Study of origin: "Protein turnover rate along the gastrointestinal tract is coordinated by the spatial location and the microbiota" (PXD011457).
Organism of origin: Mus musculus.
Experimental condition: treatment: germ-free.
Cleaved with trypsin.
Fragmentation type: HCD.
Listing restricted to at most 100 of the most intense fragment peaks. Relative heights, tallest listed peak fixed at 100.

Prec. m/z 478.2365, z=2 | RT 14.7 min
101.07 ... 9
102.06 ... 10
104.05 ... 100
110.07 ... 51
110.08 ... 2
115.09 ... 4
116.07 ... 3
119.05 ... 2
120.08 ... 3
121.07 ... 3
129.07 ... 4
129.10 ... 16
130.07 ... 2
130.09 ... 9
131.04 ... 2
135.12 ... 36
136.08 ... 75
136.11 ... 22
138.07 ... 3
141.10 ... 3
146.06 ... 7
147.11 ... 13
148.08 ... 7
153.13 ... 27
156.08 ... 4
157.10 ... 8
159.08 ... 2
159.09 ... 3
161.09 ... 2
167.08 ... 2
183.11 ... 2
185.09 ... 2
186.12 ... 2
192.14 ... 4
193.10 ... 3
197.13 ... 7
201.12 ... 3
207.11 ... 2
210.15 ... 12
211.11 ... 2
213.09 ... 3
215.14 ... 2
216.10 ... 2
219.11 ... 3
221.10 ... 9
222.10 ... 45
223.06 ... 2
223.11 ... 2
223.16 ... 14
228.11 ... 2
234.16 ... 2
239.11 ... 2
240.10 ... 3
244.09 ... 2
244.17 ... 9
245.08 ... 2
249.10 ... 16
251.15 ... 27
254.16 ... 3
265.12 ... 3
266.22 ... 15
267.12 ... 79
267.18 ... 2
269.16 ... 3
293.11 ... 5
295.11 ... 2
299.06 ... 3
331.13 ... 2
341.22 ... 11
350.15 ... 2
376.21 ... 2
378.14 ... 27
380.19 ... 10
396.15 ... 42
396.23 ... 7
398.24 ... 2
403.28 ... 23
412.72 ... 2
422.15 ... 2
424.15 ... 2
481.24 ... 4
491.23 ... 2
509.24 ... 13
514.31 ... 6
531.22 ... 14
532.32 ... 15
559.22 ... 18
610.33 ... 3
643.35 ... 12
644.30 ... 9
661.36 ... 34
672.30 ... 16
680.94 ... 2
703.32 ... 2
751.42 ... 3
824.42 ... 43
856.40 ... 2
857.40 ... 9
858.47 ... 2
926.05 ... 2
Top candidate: MYEEHLK(+6) [99%]
Mods: a heavy SILAC label on K7 | Elemental formula: C36[13C]6H64N10O13S | Precursor mass error: +0.9 ppm | Share of listed intensity explained: 66% | Backbone bonds with an ion: 6 of 6 | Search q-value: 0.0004 | Order not shown by the fragments: none
Peak labels:
Imm-M	104.05
a2+	267.12
Imm-Y	136.08
Imm-H	110.07
y6+	824.42
int(EEH)	396.15
y1-H2O+	135.12
y5+	661.36
int(EEH-H2O)	378.14
y1+	153.13
int(HL)	251.15
y3+	403.28
y1-NH3+	136.11
int(YEEH)	559.22
y2+	266.22
y4+	532.32
int(HL-CO)	223.16
int(EEHL)	509.24
y5-H2O+	643.35
Imm-E	102.06
int(EHL)	380.19
y4-H2O+	514.31
int(YE)	293.11
int(YE-CO)	265.12
b2+	295.11
y6++	412.72
int(YEE)	422.15